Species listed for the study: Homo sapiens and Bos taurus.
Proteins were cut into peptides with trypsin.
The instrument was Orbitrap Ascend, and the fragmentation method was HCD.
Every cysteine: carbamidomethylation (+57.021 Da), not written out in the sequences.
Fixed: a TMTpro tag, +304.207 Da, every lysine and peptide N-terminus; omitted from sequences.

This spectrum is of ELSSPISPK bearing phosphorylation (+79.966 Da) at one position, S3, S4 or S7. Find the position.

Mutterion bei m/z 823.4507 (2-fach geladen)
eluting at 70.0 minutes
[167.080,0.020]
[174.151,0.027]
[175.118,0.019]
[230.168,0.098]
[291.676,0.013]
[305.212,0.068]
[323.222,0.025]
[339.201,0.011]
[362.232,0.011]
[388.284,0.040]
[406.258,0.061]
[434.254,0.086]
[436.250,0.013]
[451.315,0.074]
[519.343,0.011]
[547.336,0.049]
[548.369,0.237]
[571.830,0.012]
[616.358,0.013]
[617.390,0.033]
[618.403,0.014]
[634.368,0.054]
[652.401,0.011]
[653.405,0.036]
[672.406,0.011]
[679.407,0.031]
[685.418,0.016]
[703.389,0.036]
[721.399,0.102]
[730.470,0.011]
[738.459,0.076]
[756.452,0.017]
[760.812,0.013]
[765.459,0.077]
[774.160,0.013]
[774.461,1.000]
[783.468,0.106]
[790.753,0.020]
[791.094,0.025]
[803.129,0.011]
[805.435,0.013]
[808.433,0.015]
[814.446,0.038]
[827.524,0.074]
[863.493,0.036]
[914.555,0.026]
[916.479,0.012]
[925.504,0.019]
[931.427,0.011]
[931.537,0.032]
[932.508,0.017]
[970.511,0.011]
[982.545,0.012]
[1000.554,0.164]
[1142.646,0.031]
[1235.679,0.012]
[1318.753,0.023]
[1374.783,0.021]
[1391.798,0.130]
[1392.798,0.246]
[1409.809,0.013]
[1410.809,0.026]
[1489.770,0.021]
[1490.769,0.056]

A fit to b(4) at 721.399, y(5) at 925.504 and b(6) at 931.537 is obtained with S7 and not with S4. b(3) at 634.368, b(4) at 721.399 and b(6) at 931.537 can be matched with the modification on S7, but not with it on S3. S7 bears the modification, and the peptide is ELSSPIS(+79.97)PK.

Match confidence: 99%
Ion assignments:
774.461 → parent-98^2+
548.369 → y(2)
1000.554 → b(7)-98
721.399 → b(4)
434.254 → b(1)
451.315 → y(1)
827.524 → y(5)-98
305.212 → whole tag
406.258 → a(1)
634.368 → b(3)
547.336 → b(2)
814.446 → parent-18^2+
703.389 → b(4)-18
617.390 → y(3)-98
931.537 → b(6)
914.555 → y(6)-98
925.504 → y(5)
616.358 → b(3)-18
519.343 → a(2)
730.470 → y(4)-98